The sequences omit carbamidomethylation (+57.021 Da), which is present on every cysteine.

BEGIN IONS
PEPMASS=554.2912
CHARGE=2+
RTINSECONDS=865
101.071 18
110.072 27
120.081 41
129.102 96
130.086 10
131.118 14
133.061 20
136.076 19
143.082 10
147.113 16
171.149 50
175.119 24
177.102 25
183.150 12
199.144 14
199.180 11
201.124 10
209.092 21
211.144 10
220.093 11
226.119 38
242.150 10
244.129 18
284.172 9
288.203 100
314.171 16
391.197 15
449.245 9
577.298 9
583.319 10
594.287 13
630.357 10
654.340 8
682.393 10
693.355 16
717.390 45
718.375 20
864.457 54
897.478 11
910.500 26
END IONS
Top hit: DKFSNIDIR
How sure: 99%
Mods: none; Precursor error: -3.8 ppm; Share of listed intensity explained: 38%; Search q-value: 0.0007; Source protein: Small ribosomal subunit protein uS9A (RPS16A, P0CX51); Position in protein: 58-66; Taxon: Saccharomyces cerevisiae; Neutral mass: 1106.568 Da; Cleavage: one end was not made by the enzyme
Peak assignments: immonium F = 120.081; y1 = 175.119; b2-H2O = 226.119; b2 = 244.129; y2 = 288.203; b3 = 391.197; y5 = 630.357; y6 = 717.390; y7 = 864.457

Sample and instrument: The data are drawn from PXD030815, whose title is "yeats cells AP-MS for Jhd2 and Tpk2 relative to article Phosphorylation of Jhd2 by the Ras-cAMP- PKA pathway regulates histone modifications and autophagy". Origin (species): Saccharomyces cerevisiae. Yeast grown in YPD to OD600 1.0; bead-beater lysis; anti-FLAG or IgG bead pull-down of tagged bait; on-bead reduction, alkylation, trypsin digestion; C18 desalting; nanoLC (PepMap C18, 70 min gradient) on Q Exactive HF, DDA; Proteome Discoverer search with phosphosites. Conditions of this sample: material: affinity-purified protein complexes from cell lysate; medium: YPD rich medium; time: grown to OD600 1.0; extract: anti-FLAG or IgG bead affinity purification, on-bead trypsin digest. Proteolytic enzyme: trypsin. Setup: Q Exactive HF, HCD.